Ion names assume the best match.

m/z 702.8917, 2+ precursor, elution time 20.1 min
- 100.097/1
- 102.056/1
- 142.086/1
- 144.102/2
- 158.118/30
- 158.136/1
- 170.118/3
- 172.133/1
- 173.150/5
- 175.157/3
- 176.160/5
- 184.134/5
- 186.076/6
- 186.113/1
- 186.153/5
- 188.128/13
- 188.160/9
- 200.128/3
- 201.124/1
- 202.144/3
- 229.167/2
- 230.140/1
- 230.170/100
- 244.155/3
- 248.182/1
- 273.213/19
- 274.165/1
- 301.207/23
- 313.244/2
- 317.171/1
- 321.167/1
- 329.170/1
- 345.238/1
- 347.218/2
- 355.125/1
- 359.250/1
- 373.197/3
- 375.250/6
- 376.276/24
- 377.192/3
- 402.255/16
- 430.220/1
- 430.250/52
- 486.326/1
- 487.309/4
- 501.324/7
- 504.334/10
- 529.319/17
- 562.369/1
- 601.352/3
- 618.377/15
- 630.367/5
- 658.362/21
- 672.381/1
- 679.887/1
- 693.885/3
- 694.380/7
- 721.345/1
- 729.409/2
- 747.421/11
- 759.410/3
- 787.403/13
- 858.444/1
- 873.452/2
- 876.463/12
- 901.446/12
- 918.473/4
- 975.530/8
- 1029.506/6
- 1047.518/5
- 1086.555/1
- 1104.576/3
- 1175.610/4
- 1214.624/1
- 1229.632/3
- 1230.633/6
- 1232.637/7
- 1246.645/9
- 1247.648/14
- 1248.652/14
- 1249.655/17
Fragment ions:
  376.276 y1
  504.334 y2
  618.377 y3
  747.421 y4
  876.463 y5
  975.530 y6
  1104.576 y7
  301.207 b1
  430.250 b2
  529.319 b3
  658.362 b4
  787.403 b5
  901.446 b6
  1029.506 b7
  359.250 y1-NH3
  486.326 y2-H2O
  487.309 y2-NH3
  601.352 y3-NH3
  729.409 y4-H2O
  430.220 y5-NH3++
  1086.555 y7-H2O
  273.213 a1
  402.255 a2
  501.324 a3
  630.367 a4
  759.410 a5
  873.452 a6
  693.885 p-H2O++
  694.380 p-NH3++
  102.056 imm(E)
  230.170 tag ion
Proposed peptide: [TMT6plex]-AEVEENQK[TMT6plex], 99%
Modifications: a TMT 6/10/11-plex tag on the N-terminus and a TMT 6/10/11-plex tag on K8 | Elemental formula: C54[13C]8H103N13[15N]2O21 | Calculated mass: 1403.7662 Da | Mass error: +1.9 ppm | Bond coverage: 7 of 7 | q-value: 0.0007 | Protein: UDP-glucose:glycoprotein glucosyltransferase 1 (Uggt1, Q6P5E4) | Protein positions: 371-378 | Taxon: Mus musculus | Measured neutral mass: 1403.769 Da | Order not fixed by the main ion series: none

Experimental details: The sample comes from Mus musculus. Recorded for this sample: strain: C57BL/6 background; material: tibialis anterior muscle; health: mixed: healthy and Duchenne muscular dystrophy models; time: 80 weeks of age; multiplexed genotypes: wild type, mdx, mdx52 (3 mice each); fraction: IEF fraction 35. The enzyme used for digestion was trypsin. For these measurements the instrument was Q Exactive and fragmentation was done by HCD.